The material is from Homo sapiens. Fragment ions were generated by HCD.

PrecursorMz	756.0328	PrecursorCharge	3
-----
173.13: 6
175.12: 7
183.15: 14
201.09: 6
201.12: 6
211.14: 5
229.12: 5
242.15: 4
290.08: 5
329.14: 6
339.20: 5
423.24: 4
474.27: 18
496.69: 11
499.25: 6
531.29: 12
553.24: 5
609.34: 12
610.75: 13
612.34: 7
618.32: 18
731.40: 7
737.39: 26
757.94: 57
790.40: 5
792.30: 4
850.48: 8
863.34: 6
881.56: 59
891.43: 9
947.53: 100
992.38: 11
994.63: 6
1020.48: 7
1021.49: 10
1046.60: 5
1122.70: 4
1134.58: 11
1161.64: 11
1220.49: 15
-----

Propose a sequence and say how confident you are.
C[Carbamidomethyl]EKMENAELDVPIQSVFTR
ID confidence: near certain

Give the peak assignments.
175.12 (y1), 183.15 (int(PI-CO)), 201.09 (int(AE)), 201.12 (int(LD-CO)), 211.14 (int(PI)), 229.12 (int(LD)), 242.15 (int(IQ)), 290.08 (b2), 339.20 (int(PIQ)), 423.24 (y3), 474.27 (y8(2+)), 496.69 (b8(2+)), 553.24 (b9(2+)), 609.34 (y5), 610.75 (b10(2+)), 737.39 (y6), 792.30 (b6), 850.48 (y7), 863.34 (b7), 947.53 (y8), 992.38 (b8), 1046.60 (y9), 1161.64 (y10), 1220.49 (b10)

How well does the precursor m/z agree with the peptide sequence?
The calculated m/z is 756.0329, so the error is -0.2 ppm.